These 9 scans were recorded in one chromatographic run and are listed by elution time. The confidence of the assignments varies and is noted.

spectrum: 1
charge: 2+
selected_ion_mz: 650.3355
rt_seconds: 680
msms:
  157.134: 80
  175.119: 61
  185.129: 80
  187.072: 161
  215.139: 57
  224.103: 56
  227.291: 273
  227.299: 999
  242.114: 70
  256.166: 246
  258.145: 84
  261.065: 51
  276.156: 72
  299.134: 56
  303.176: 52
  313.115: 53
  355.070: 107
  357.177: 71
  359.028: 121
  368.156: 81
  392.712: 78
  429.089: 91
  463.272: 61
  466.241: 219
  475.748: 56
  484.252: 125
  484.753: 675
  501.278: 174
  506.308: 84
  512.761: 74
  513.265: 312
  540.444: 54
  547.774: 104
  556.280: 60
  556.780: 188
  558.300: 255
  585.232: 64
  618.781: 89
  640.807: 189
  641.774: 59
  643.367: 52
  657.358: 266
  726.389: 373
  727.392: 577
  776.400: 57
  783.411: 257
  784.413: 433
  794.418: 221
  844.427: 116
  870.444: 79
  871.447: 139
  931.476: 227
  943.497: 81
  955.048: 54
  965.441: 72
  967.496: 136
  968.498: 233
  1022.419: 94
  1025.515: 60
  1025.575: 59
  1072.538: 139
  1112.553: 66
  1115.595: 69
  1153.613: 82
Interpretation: VQEVTQNSPAAR
Probability: 75%
Marked peaks: 175.12 [y1 +R]; 501.28 [y5]; 844.43 [y8 +TQN]; 943.50 [y9 +V]; 1072.54 [y10 +E]; 357.18 [b3 +VQE]; 484.25 [y5-17]

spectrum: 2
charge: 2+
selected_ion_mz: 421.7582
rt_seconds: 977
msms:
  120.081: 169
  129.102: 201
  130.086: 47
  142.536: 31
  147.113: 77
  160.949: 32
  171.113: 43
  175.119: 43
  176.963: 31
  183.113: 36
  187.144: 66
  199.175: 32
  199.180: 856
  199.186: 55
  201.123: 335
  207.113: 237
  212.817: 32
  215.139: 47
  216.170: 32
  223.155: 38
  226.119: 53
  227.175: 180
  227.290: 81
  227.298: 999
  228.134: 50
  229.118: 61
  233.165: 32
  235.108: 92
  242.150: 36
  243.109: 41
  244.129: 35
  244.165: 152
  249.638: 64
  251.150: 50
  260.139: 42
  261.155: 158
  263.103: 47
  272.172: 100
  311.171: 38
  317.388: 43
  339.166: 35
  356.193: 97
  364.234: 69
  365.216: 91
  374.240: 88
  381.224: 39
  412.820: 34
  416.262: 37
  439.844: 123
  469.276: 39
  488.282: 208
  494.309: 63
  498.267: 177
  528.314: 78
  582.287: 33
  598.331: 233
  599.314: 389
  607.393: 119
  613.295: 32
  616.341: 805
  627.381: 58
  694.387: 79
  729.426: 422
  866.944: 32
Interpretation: LLQNLNK
Probability: 99%
Modifications: none
Mass error: -0.4 ppm
Share of listed intensity explained: 47%
Stretches of unproven order: none
Marked peaks: 147.11 [y1 +K]; 261.16 [y2 +N]; 374.24 [y3 +L]; 488.28 [y4 +N]; 616.34 [y5 +Q]; 729.43 [y6 +L]; 365.22 [y6^2+]; 227.18 [b2 +LL]; 469.28 [b4 +QN]; 129.10 [y1-18]; 130.09 [y1-17]; 244.13 [y2-17]; 599.31 [y5-17]; 199.18 [a2]; 228.13 [int(NL)]; 242.15 [int(LQ)]; 243.11 [int(QN)]; 356.19 [int(LQN)]

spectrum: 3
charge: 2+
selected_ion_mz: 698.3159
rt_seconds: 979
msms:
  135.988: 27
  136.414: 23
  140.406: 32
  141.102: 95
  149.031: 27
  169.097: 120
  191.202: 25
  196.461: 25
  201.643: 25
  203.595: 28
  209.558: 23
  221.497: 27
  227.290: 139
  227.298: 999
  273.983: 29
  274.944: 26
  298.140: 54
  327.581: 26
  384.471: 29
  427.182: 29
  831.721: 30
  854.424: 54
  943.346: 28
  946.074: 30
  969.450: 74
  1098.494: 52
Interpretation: PAEEDTNVYTEK
Probability: 85%
Modifications: none
Mass error: -2.1 ppm
Share of listed intensity explained: 23%
Stretches of unproven order: P1-A2, T6-K12
Marked peaks: 854.42 [y7]; 969.45 [y8 +D]; 1098.49 [y9 +E]; 169.10 [b2 +PA]; 298.14 [b3 +E]; 427.18 [b4 +E]; 141.10 [a2]

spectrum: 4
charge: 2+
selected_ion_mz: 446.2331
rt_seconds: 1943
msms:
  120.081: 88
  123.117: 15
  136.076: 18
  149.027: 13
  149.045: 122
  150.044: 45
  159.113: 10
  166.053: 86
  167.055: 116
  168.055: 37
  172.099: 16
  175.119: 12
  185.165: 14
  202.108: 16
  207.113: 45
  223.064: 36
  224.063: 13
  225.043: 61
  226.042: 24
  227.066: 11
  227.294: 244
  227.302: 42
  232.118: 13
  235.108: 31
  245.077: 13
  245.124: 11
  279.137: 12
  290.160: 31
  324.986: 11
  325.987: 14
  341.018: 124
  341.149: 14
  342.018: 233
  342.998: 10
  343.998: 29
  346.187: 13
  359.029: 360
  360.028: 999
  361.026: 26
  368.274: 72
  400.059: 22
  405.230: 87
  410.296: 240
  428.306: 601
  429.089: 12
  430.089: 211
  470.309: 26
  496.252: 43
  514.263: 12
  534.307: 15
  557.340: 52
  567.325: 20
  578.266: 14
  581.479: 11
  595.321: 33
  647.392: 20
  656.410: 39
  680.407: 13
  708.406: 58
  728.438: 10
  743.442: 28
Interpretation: EDLRVLM[+15.9949]
Probability: 90%
Modifications: oxidation on M7
Mass error: -1.7 ppm
Share of listed intensity explained: 7%
Stretches of unproven order: E1-D2
Marked peaks: 166.05 [y1 +M[+15.9949]]; 279.14 [y2 +L]; 534.31 [y4 +RV]; 647.39 [y5 +L]; 245.08 [b2 +ED]; 514.26 [b4 +LR]; 470.31 [y4-64]; 227.07 [b2-18]; 496.25 [b4-18]; 595.32 [b5-18]; 708.41 [b6-18]

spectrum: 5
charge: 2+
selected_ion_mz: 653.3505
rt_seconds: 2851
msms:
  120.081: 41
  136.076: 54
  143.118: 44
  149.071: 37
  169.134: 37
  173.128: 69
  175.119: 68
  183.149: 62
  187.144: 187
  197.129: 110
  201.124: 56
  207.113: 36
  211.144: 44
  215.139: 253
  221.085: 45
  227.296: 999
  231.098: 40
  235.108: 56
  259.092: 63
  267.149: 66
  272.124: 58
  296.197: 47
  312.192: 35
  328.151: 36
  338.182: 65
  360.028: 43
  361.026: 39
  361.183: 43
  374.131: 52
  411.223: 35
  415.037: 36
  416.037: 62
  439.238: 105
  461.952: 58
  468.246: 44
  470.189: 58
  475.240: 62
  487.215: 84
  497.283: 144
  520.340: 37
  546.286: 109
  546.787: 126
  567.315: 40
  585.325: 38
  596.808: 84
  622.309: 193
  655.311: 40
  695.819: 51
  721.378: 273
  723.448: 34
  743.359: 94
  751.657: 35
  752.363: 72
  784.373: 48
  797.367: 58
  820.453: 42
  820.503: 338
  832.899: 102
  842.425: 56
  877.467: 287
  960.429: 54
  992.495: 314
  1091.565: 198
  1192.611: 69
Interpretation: LTVDGVVFHYR
Probability: 99%
Modifications: none
Mass error: -1.0 ppm
Share of listed intensity explained: 48%
Stretches of unproven order: none
Marked peaks: 175.12 [y1 +R]; 338.18 [y2 +Y]; 475.24 [y3 +H]; 622.31 [y4 +F]; 721.38 [y5 +V]; 820.45 [y6 +V]; 877.47 [y7 +G]; 439.24 [y7^2+]; 992.50 [y8 +D]; 1091.57 [y9 +V]; 546.29 [y9^2+]; 1192.61 [y10 +T]; 596.81 [y10^2+]; 215.14 [b2 +LT]; 585.33 [b6]; 197.13 [b2-18]; 296.20 [b3-18]; 411.22 [b4-18]; 468.25 [b5-18]; 567.32 [b6-18]; 187.14 [a2]; 173.13 [int(TV-28)]; 201.12 [int(TV)]; 272.12 [int(VDG)]; 120.08 [immonium F]; 136.08 [immonium Y]; 546.79 [y9^2+ isotope]

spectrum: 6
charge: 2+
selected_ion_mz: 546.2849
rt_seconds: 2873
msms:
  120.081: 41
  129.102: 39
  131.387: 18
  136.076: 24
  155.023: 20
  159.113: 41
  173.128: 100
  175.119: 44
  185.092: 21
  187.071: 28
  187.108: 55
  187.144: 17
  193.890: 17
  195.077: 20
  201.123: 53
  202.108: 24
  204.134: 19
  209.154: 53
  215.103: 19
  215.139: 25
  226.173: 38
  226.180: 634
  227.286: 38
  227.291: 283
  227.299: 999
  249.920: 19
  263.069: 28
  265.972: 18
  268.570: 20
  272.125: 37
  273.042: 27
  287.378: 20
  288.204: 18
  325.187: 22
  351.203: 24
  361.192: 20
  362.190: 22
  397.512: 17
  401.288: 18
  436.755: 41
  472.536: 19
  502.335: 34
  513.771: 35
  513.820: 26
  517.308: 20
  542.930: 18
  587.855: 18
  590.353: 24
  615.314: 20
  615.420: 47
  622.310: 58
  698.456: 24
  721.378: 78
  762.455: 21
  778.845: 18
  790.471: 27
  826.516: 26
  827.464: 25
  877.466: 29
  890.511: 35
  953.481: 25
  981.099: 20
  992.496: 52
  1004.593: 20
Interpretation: VDGVVFHYR
Probability: 80%
Marked peaks: 175.12 [y1 +R]; 622.31 [y4 +FHY]; 721.38 [y5 +V]; 361.19 [y5^2+]; 877.47 [y7 +GV]; 992.50 [y8 +D]; 215.10 [b2 +VD]; 272.13 [b3 +G]; 187.11 [a2]; 120.08 [immonium F]; 136.08 [immonium Y]

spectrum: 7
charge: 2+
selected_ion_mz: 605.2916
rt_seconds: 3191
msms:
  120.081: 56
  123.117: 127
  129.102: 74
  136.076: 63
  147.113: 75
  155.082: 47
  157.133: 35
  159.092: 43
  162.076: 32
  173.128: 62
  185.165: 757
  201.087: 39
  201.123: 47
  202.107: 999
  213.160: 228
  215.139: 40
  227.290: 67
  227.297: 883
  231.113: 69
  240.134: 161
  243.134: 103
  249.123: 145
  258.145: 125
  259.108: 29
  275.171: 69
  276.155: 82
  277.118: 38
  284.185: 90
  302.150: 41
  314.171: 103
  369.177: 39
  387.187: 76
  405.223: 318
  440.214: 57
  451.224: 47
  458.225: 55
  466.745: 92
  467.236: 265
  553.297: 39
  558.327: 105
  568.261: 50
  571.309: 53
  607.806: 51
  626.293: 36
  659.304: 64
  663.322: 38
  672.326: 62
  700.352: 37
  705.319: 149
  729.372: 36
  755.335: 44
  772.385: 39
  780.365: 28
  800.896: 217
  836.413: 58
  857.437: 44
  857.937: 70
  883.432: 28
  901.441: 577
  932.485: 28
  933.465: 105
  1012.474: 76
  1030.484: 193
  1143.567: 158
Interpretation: EFPGFLEN[+0.9840]QK
Probability: 30%
Alternative assignments: EFPGFLENQ[+0.9840]K, 15%
Too few site-determining ions to place the modification firmly.
Marked peaks (first sequence): 147.11 [y1 +K]; 275.17 [y2 +Q]; 836.41 [y7]; 933.47 [y8 +P]; 467.24 [y8^2+]; 277.12 [b2 +EF]; 129.10 [y1-18]; 258.15 [y2-17]; 259.11 [b2-18]; 249.12 [a2]; 120.08 [immonium F]

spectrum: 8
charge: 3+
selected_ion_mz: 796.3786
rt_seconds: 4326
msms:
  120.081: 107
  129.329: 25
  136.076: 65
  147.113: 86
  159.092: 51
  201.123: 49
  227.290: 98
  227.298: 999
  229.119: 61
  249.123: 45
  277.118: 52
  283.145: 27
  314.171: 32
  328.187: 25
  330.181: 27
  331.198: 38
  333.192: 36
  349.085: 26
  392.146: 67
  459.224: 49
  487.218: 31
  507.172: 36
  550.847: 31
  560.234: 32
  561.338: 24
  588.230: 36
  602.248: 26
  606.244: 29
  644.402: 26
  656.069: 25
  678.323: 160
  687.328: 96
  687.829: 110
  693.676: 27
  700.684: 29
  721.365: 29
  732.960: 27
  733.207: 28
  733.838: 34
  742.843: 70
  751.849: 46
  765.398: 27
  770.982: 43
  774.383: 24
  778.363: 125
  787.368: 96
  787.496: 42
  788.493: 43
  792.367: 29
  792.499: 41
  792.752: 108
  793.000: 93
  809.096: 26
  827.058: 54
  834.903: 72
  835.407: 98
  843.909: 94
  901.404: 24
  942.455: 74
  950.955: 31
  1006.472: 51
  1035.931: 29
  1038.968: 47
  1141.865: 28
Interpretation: IDFE[-18.0106]DVIAEPEGTHSFDGIWK
Probability: 50%
Alternative assignments: IDFEDVIAEPEGT[-18.0106]HSFDGIWK, 10%; IDFEDVIAEPEGTHS[-18.0106]FDGIWK, 10%; IDFEDVIAEPE[-18.0106]GTHSFDGIWK, 5%
Too few site-determining ions to place the modification firmly.
Marked peaks (first sequence): 147.11 [y1 +K]; 333.19 [y2 +W]; 765.40 [y6]; 687.33 [y12^2+]; 751.85 [y13^2+ +E]; 787.37 [y14^2+ +A]; 843.91 [y15^2+ +I]; 950.96 [y17^2+ +DV]; 1006.47 [y18^2+ +E[-18.0106]]; 229.12 [b2 +ID]; 487.22 [b4 +FE[-18.0106]]; 602.25 [b5 +D]; 678.32 [y12-18^2+]; 742.84 [y13-18^2+]; 778.36 [y14-18^2+]; 834.90 [y15-18^2+]; 201.12 [a2]; 459.22 [a4]; 314.17 [int(IAE)]; 328.19 [int(DVI)]; 120.08 [immonium F]; 159.09 [immonium W]; 687.83 [y12^2+ isotope]; 835.41 [y15-18^2+ isotope]

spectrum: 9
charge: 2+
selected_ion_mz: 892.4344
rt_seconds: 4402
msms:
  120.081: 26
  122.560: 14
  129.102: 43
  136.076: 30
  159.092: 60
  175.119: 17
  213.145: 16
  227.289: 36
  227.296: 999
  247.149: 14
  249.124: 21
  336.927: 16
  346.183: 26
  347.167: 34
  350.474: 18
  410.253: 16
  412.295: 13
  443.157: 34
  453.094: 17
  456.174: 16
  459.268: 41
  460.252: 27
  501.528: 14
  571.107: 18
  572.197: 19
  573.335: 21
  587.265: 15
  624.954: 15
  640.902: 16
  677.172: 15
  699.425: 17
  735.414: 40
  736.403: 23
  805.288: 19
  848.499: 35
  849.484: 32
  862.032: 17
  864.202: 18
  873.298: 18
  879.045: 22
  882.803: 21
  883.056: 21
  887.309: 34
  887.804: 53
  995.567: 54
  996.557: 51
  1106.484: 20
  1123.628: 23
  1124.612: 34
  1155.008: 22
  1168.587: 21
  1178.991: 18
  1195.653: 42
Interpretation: WGTDEAQFIYILGN[+0.9840]R
Probability: 70%
Alternative assignments: WGTDEAQ[+0.9840]FIYILGNR, 15%
Too few site-determining ions to place the modification firmly.
Marked peaks (first sequence): 175.12 [y1 +R]; 347.17 [y3 +GN[+0.9840]]; 460.25 [y4 +L]; 573.34 [y5 +I]; 736.40 [y6 +Y]; 849.48 [y7 +I]; 996.56 [y8 +F]; 1124.61 [y9 +Q]; 1195.65 [y10 +A]; 120.08 [immonium F]; 136.08 [immonium Y]; 159.09 [immonium W]

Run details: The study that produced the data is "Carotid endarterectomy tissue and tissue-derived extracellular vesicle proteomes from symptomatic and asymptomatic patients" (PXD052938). The sample material stems from Homo sapiens. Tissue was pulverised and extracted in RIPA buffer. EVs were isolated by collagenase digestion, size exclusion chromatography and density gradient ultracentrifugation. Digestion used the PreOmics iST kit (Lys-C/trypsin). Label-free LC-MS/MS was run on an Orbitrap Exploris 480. The protease here was trypsin. Spectra were acquired by HCD fragmentation; the instrument was Orbitrap Exploris 480.